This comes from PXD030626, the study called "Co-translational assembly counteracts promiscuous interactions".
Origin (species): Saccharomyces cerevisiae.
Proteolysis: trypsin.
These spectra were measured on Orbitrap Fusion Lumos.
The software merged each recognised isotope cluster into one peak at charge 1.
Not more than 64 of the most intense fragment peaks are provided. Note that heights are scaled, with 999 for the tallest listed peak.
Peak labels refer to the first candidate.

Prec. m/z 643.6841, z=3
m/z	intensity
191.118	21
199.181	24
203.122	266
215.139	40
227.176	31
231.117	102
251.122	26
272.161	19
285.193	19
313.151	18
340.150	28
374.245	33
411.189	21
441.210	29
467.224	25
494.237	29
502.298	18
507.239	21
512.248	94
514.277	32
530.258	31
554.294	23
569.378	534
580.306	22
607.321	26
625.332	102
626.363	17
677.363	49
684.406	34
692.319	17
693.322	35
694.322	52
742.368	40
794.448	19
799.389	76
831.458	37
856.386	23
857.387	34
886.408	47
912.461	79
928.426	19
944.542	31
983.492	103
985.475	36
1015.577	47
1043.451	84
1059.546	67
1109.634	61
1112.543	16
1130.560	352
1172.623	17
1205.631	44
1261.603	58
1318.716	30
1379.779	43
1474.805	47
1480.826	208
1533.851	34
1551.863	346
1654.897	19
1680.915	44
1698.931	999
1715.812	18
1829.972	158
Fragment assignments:
- y5+, 569.378
- y5++, 285.193
- y6+, 684.406
- y10+, 1109.634
- y12+, 1379.779
- y13+, 1480.826
- y14+, 1551.863
- y15+, 1698.931
- y16+, 1829.972
- b2+, 231.117
- y14-H2O+, 1533.851
- y15-H2O+, 1680.915
- a2+, 203.122
- LL-CO internal, 199.181
- TL internal, 215.139
- LL internal, 227.176
- PNT internal, 313.151
Possible peptides:
1. VMFATNRPNTLDPALLR [firm]
Modified residues: none
Molecular formula: C85H141N25O24S
Calculated monoisotopic mass: 1928.0302 Da
Error: +0.1 ppm
Explained intensity: 58%
Bond coverage: 8 of 16
From protein: 26S proteasome regulatory subunit 7 homolog (RPT1, P33299)
Species: Saccharomyces cerevisiae
Residues the ladder does not order: N6-R7, P8-L11, P13-R17